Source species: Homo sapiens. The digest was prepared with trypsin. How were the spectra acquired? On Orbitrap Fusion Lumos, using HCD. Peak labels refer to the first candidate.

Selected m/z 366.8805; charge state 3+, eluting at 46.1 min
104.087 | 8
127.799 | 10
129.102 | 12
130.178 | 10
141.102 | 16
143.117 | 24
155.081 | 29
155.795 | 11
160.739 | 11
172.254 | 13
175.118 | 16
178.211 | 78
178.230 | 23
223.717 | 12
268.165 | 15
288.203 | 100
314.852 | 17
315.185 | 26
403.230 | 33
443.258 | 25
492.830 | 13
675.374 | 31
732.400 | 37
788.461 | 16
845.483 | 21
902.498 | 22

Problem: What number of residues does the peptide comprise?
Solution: 9 residues long.

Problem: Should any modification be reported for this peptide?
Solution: Yes. Mods: a diglycine remnant of ubiquitin on K6.

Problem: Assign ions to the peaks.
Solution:
- 175.118: y1
- 288.203: y2
- 403.230: y3
- 732.400: y5
- 845.483: y6
- 902.498: y7
- 268.165: int. PGI
- 443.258: int. ISK(gg)

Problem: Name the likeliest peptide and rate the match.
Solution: VPGISK(gg)DLR
Estimated probability: 99%

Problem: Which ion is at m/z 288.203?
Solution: m/z 288.203 corresponds to y2, i.e. the last 2 residues (LR), charge 1+.

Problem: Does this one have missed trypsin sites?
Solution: None.